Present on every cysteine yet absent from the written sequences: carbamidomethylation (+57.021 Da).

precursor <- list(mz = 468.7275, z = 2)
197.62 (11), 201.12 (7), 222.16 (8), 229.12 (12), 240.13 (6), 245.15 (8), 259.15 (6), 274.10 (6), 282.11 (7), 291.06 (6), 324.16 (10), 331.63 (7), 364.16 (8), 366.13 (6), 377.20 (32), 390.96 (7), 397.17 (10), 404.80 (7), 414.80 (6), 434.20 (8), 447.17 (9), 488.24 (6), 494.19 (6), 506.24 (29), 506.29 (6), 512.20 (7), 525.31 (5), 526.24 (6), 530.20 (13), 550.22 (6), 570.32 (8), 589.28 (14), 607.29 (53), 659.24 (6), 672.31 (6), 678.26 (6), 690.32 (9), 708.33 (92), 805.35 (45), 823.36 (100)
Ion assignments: 377.20 y3+; 506.24 y4+; 607.29 y5+; 708.33 y6+; 823.36 y7+; 229.12 b2+; 488.24 y4-H2O+; 589.28 y5-H2O+; 690.32 y6-H2O+; 805.35 y7-H2O+; 201.12 a2+; 447.17 internal DTTE
Candidate: LDTTETEK
Estimated confidence: 0.99
Elemental formula: C38H65N9O18 | Theoretical neutral mass: 935.4448 Da | Mass error: -4.6 ppm | Share of listed intensity explained: 67% | Backbone bonds with an ion: 5 of 7 | Precursor neutral mass: 935.440 Da

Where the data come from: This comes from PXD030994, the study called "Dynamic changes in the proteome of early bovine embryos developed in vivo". The sample analysed here came from Bos taurus. Conditions of this sample: strain: Holstein (donor dams); material: pooled embryos; setting: developed in vivo; time: 8-12 cell stage. Proteolysis was carried out with trypsin. Instrument | timsTOF Pro.